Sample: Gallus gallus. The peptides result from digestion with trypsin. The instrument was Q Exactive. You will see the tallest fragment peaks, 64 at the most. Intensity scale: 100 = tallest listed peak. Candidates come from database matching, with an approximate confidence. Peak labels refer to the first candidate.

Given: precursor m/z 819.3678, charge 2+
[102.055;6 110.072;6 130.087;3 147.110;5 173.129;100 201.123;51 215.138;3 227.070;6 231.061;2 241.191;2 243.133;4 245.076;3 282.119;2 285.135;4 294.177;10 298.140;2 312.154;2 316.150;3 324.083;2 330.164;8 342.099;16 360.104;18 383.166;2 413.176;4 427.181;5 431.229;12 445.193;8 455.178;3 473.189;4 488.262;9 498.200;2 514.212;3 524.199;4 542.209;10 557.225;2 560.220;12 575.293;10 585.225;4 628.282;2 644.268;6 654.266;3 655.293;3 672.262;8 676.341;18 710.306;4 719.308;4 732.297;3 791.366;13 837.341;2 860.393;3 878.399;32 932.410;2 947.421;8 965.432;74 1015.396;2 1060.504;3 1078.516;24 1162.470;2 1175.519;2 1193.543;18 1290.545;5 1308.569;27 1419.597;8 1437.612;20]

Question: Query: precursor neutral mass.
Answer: In daltons, 1636.721, from (m/z − 1.00728) × 2.

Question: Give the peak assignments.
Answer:
147.110,y1 +K
294.177,y2 +F
488.262,y4 +GH
575.293,y5 +S
676.341,y6 +T
791.366,y7 +D
878.399,y8 +S
965.432,y9 +S
1078.516,y10 +L
1193.543,y11 +D
1308.569,y12 +D
1437.612,y13 +E
719.308,y13 2+
201.123,b2 +SL
330.164,b3 +E
445.193,b4 +D
560.220,b5 +D
130.087,y1-NH3
860.393,y8-H2O
947.421,y9-H2O
1060.504,y10-H2O
1419.597,y13-H2O
710.306,y13-H2O 2+
312.154,b3-H2O
427.181,b4-H2O
542.209,b5-H2O
655.293,b6-H2O
173.129,a2
215.138,internal LE-CO
231.061,internal DD
243.133,internal LE
245.076,internal ED
282.119,internal SGH
285.135,internal HF
298.140,internal DLS-H2O
316.150,internal DLS
360.104,internal EDD
383.166,internal TSGH
473.189,internal LEDD
102.055,immonium E
110.072,immonium H

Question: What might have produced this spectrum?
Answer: SLEDDLSSDTSGHFK (prob. 0.99)